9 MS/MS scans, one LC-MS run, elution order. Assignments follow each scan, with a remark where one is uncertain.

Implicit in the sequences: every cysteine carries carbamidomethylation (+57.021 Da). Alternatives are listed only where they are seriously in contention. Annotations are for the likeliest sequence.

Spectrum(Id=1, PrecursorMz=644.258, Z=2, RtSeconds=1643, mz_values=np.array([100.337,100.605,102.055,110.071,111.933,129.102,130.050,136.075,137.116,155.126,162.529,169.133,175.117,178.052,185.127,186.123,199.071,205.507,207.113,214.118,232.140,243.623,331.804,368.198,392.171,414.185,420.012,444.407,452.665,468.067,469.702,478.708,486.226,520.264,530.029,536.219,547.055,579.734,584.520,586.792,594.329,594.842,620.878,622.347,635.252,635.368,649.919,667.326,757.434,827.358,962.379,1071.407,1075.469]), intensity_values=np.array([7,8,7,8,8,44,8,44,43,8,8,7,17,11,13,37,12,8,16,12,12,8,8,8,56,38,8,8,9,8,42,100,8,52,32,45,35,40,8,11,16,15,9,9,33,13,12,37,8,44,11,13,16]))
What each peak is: 102.055: E immonium, 175.117: y1, 232.140: y2, 392.171: y3, 414.185: y6++, 469.702: y7-H2O++, 478.708: y7++, 520.264: y4, 635.252: parent-H2O++, 667.326: y5, 827.358: y6
Peptide matches:
1. (+43.01)-SSNECFKCGR: probable, 90%
Modifications: carbamylation on the N-terminus; Source protein: CCHC-type zinc finger nucleic acid binding protein (CNBP, P62633); Protein positions: 2-11; Organism: Homo sapiens

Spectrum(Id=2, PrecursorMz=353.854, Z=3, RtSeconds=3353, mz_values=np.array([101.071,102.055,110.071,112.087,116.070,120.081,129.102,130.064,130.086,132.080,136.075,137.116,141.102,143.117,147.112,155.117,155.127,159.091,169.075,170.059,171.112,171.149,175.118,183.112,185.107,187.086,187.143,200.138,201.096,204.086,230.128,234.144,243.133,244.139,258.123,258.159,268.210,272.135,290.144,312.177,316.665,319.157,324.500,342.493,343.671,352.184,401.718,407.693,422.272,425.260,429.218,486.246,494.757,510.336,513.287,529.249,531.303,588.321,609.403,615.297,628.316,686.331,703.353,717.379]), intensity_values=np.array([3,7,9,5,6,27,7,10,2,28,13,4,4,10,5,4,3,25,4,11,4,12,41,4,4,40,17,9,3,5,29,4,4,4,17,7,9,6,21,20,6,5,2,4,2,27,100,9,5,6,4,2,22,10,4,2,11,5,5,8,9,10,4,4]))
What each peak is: 112.087: R-NH3 immonium, 143.117: int VA-CO, 159.091: W immonium, 171.112: int VA, 175.118: y1, 230.128: a2, 258.123: b2, 272.135: y2-H2O, 290.144: y2, 316.665: y4++, 343.671: y5-NH3++, 352.184: y5++, 401.718: y6++, 429.218: y3-NH3, 486.246: y7-NH3++, 494.757: y7++, 513.287: int VAWR, 529.249: int AWRN(+0.98), 615.297: y4-NH3, 686.331: y5-NH3
Peptide matches:
1. AWVAWRN(+0.98)R: secure, 99%
Modifications: deamidation on N7; Source protein: Lysozyme C (LYZ, P61626); Protein positions: 126-133; Organism: Homo sapiens

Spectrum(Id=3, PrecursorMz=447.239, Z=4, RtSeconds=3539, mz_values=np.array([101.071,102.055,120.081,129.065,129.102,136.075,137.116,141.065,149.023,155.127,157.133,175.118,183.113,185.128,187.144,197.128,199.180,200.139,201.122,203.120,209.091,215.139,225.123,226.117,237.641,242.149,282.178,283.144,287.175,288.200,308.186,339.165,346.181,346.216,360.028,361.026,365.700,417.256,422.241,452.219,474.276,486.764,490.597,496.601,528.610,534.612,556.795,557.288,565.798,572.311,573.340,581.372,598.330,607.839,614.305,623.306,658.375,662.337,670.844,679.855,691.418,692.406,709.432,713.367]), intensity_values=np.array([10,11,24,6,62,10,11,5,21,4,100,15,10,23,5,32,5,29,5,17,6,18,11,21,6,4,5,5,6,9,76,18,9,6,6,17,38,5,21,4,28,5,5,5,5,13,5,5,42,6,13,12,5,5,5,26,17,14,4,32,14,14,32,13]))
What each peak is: 102.055: E immonium, 157.133: a2, 175.118: y1, 185.128: b2, 288.200: y2, 308.186: y5++, 365.700: y6++, 422.241: y7++, 486.764: y8++, 534.612: y14+++, 556.795: y10-H2O++, 557.288: y10-NH3++, 565.798: y10++, 572.311: y15+++, 614.305: y11-H2O++, 623.306: y11++, 670.844: y12-H2O++, 679.855: y12++, 713.367: y6-NH3
Peptide matches:
1. ALDKLDGTEIN(+0.98)GRNIR: probable, 90%
Modifications: deamidation on N11; Source protein: Serine/arginine-rich splicing factor 6 (SRSF6, Q13247); Protein positions: 162-177; Organism: Homo sapiens

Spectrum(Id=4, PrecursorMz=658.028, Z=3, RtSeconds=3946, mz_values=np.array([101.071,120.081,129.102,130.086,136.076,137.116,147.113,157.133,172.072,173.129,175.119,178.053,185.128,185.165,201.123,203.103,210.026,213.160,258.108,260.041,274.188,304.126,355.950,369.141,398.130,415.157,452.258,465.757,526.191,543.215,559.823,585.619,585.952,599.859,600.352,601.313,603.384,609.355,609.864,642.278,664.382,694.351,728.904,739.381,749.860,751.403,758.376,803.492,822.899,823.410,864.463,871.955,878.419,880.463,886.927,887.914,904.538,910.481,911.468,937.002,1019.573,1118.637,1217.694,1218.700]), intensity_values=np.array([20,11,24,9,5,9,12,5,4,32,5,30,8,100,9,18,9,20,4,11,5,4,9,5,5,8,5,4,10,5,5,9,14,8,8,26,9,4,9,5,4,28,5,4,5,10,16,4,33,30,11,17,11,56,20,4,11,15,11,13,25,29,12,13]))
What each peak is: 101.071: Q immonium, 129.102: y1-H2O, 130.086: y1-NH3, 147.113: y1, 185.165: a2, 213.160: b2, 415.157: int N(+0.98)GNQ, 559.823: y10++, 600.352: y11-H2O++, 603.384: y5, 609.355: y11++, 664.382: y12-H2O++, 728.904: y13-NH3++, 803.492: y7, 871.955: y16-NH3++, 880.463: y16++, 904.538: y8, 937.002: y17++, 1019.573: y9, 1118.637: y10, 1217.694: y11, 1218.700: y11 isotope
Peptide matches:
1. VLN(+0.98)GNQQVVDTSLKQTVK: favoured, 75%
2. VLNGN(+0.98)QQVVDTSLKQTVK: outside chance, 10%
3. VLNGNQ(+0.98)QVVDTSLKQTVK: outside chance, 5%
Source protein: FMR1-interacting protein NUFIP2 (NUFIP2, Q7Z417); Protein positions: 123-140; Organism: Homo sapiens

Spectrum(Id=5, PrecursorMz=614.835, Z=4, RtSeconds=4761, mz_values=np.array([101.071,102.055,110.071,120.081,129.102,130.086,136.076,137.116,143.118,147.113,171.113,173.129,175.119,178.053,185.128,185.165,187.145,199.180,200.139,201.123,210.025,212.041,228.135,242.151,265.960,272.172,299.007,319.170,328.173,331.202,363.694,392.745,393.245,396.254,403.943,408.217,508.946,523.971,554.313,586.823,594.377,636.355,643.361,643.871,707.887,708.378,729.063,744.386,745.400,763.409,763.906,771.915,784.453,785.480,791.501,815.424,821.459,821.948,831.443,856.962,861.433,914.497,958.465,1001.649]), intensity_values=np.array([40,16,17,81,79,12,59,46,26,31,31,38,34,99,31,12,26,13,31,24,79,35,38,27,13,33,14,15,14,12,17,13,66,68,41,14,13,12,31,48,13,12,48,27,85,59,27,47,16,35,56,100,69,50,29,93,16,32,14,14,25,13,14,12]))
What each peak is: 101.071: Q immonium, 102.055: E immonium, 129.102: y1-H2O, 130.086: y1-NH3, 147.113: y1, 242.151: int AAV, 328.173: b6-H2O++, 363.694: b7-H2O++, 408.217: b8++, 586.823: y10++, 643.361: y11++, 707.887: y12++, 744.386: b7, 763.409: y13-NH3++, 763.906: y13-NH3++ isotope, 771.915: y13++, 815.424: b8, 821.459: y14++, 856.962: y15++, 914.497: b9
Peptide matches:
1. KLDNTTAAVQELGRENQSLQIK: probable, 90%
Modifications: none; Source protein: Early endosome antigen 1 (EEA1, Q15075); Protein positions: 1319-1340; Organism: Homo sapiens

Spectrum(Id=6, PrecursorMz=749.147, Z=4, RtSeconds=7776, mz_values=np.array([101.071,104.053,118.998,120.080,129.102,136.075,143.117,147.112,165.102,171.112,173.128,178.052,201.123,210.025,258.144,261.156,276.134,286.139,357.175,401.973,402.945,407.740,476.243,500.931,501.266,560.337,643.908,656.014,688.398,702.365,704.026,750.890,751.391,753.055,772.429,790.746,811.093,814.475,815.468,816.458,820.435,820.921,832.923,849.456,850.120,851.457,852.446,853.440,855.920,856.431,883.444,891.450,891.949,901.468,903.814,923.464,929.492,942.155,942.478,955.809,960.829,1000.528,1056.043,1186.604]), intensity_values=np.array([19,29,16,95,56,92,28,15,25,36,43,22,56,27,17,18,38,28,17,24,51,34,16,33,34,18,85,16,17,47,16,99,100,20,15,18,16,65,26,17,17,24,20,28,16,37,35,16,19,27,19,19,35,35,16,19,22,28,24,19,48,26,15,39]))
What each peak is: 101.071: Q immonium, 129.102: y1-H2O, 136.075: Y immonium, 143.117: a2, 147.112: y1, 171.112: b2, 258.144: a3, 261.156: y2, 286.139: b3, 357.175: int VEQ, 407.740: y7++, 476.243: y4, 814.475: y7, 855.920: b16++, 929.492: y8, 960.829: y26+++
Peptide matches:
1. IGDYVQQHGGVSLVEQLLQDPKLSQNK: probable, 90%
Modifications: none; Source protein: Histidine--tRNA ligase, cytoplasmic (HARS1, P12081); Protein positions: 267-293; Organism: Homo sapiens

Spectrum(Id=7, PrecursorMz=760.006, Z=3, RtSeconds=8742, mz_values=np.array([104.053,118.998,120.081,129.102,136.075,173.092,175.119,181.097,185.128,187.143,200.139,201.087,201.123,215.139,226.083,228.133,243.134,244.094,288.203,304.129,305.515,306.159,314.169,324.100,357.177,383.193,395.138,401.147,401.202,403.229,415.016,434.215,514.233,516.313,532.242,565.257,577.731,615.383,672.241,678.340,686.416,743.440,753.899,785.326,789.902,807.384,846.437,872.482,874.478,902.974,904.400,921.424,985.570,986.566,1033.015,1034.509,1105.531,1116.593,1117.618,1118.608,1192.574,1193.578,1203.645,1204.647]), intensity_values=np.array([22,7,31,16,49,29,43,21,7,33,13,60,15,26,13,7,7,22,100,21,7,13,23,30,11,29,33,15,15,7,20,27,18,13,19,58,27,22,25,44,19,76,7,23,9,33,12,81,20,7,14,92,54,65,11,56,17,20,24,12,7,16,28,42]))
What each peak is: 104.053: M immonium, 136.075: Y immonium, 175.119: y1, 306.159: y2, 324.100: b2, 357.177: int INE, 395.138: b3, 434.215: y3, 565.257: y4, 672.241: b5, 678.340: y5, 785.326: b6, 807.384: y6, 904.400: y7-NH3, 921.424: y7, 1034.509: y8, 1192.574: y10, 1193.578: y10 isotope
Peptide matches:
1. YCAYNIGDQSAINELMQMR selected as M+1: favoured, 75%
2. YCAYNIGDQ(+0.98)SAINELMQMR: outside chance, 10%
Source protein: Signal recognition particle subunit SRP68 (SRP68, Q9UHB9); Protein positions: 246-264; Organism: Homo sapiens

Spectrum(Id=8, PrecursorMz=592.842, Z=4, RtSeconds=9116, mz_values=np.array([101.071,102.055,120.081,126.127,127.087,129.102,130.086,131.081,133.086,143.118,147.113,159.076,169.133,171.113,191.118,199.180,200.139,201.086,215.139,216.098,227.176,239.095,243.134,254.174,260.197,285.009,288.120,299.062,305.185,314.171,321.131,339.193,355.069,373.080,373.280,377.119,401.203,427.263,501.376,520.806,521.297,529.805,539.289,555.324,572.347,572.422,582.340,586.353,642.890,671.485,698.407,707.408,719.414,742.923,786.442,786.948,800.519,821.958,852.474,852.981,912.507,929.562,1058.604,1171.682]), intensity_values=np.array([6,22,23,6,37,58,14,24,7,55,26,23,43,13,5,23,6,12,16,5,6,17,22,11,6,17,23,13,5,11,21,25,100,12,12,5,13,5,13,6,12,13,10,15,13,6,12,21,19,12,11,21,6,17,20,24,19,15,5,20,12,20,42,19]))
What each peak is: 101.071: Q immonium, 102.055: E immonium, 129.102: y1-H2O, 130.086: y1-NH3, 143.118: a2, 147.113: y1, 171.113: b2, 260.197: y2, 288.120: int SAE, 314.171: int AEL, 373.280: y3, 401.203: int SAEL, 427.263: b4, 501.376: y4, 520.806: y9-H2O++, 521.297: y9-NH3++, 529.805: y9++, 555.324: b5, 572.422: y5, 586.353: y10++, 642.890: y11++, 671.485: y6, 698.407: y12-H2O++, 707.408: y12++, 742.923: y13++, 786.442: y14++, 786.948: y14++ isotope, 800.519: y7, 821.958: y15++, 929.562: y8, 1058.604: y9, 1171.682: y10
Peptide matches:
1. GLKQQK(+43.01)ASAELIEEEVAKLLK: favoured, 75%
2. (+43.01)-GLKQQKASAELIEEEVAKLLK: outside chance, 20%
Source protein: Histidine--tRNA ligase, cytoplasmic (HARS1, P12081); Protein positions: 20-40; Organism: Homo sapiens

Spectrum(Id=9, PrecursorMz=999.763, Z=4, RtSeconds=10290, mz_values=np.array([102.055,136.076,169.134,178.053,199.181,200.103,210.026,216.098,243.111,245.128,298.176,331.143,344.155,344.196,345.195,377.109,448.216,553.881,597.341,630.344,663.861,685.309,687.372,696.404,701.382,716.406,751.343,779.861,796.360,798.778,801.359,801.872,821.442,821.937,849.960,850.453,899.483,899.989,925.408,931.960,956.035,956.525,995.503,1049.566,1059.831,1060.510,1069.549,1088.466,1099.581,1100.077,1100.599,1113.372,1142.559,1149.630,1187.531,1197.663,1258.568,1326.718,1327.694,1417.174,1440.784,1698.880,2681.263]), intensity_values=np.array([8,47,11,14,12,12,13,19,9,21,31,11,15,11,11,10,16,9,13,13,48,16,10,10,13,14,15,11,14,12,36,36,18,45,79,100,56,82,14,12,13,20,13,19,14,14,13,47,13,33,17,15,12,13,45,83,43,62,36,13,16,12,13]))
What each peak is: 102.055: a1, 136.076: Y immonium, 200.103: int AQ, 216.098: int NT, 245.128: int PF, 298.176: int TPV, 344.155: int QNT, 630.344: y5, 663.861: y12++, 685.309: b12-NH3++, 696.404: int PVTWLV, 701.382: y6, 796.360: b7, 798.778: y22+++, 801.359: b14++, 821.442: y15++, 821.937: y15++ isotope, 849.960: y16++, 899.483: y17++, 899.989: y17++ isotope, 925.408: b8, 956.035: y18++, 1088.466: b9, 1099.581: y20++, 1100.077: y20++ isotope, 1187.531: b10, 1197.663: y22++, 1258.568: b11, 1326.718: y12, 1698.880: y16
Peptide matches:
1. EALDHMVEYVAQNTPVTWLVGPFAPGITEKAPEEKK selected as M+1: probable, 90%
Modifications: none; Source protein: Perilipin-3 (PLIN3, O60664); Protein positions: 399-434; Organism: Homo sapiens

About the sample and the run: In terms of species, the sample is from Homo sapiens. Recorded for this sample: material: UPS1 protein standard spike-in; dose: 600 fmol UPS1; method: Q Exactive shotgun LC-MS/MS. Enzyme: trypsin. MS/MS fragmentation: HCD.